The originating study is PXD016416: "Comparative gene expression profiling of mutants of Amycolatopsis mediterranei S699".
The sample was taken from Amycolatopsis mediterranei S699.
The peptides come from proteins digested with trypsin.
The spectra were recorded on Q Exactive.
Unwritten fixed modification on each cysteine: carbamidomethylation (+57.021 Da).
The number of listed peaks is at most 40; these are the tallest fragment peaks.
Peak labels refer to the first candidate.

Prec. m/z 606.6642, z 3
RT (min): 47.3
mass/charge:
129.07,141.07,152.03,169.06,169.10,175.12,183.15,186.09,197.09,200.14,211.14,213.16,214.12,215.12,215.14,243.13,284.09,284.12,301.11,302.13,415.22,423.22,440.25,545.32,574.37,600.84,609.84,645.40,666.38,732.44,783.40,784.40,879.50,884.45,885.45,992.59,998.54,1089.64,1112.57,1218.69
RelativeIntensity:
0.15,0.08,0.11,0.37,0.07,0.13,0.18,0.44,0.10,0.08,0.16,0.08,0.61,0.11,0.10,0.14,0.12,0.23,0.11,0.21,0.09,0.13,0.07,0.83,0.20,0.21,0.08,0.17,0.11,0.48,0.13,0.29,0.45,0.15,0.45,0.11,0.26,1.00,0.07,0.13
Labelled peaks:
175.12: y1
574.37: y5
645.40: y6
732.44: y7
879.50: y8
440.25: y8++
992.59: y9
1089.64: y10
545.32: y10++
1218.69: y11
609.84: y11++
666.38: y12++
186.09: b2
301.11: b3
200.14: y3-NH3++
600.84: y11-H2O++
169.06: b2-NH3
284.09: b3-NH3
129.07: AG internal
183.15: PL-CO internal
211.14: PL internal
213.16: VL internal
243.13: LE internal
284.12: DSV-H2O internal
302.13: DSV internal
415.22: DSVL internal
Sequence: GQDSVLEPLFSAGTLKR [very high]
Formula: C80H132N22O26; Intensity explained: 70%; Backbone bonds with an ion: 11 of 16; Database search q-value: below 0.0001; From protein: Sugar ABC transporter periplasmic protein (RAM_13120, A0A9R0U7X1); Protein's organism: Amycolatopsis mediterranei; Residues the ladder does not order: G1-Q2, S4-V5, G13-K16